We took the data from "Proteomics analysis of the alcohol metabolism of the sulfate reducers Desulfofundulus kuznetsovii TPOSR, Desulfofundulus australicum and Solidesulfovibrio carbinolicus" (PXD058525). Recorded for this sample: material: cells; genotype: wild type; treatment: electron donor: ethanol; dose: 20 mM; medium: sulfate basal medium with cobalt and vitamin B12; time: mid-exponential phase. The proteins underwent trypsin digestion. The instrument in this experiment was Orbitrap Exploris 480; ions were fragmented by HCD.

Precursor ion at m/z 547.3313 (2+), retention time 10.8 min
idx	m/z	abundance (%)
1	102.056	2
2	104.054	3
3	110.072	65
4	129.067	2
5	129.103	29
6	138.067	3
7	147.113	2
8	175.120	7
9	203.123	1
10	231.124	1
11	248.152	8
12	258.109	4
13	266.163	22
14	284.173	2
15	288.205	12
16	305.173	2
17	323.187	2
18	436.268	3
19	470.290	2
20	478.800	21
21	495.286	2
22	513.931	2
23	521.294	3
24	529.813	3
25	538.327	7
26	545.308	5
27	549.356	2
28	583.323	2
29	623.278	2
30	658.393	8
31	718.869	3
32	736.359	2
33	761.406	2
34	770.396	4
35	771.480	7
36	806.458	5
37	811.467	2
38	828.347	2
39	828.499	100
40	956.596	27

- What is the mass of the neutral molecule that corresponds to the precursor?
  1092.648 Da, i.e. (m/z − 1.00728) × 2.

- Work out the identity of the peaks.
  y1 at 175.120, y2 at 288.205, y4 at 545.308, y5 at 658.393, y6 at 771.480, y7 at 828.499, y8 at 956.596, y8++ at 478.800, b2 at 266.163, b3 at 323.187, b4 at 436.268, b5 at 549.356, b7 at 806.458, y7-NH3 at 811.467, y8-NH3++ at 470.290, b2-H2O at 248.152, b3-H2O at 305.173, prec-H2O++ at 538.327, int(QE) at 258.109, Imm-E at 102.056, Imm-H at 110.072

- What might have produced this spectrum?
    HKGLIQEIR 99%

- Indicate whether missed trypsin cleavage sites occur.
  Yes, 1; the enzyme did not cut after K2.

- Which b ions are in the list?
  b2, b3, b4, b5 and b7.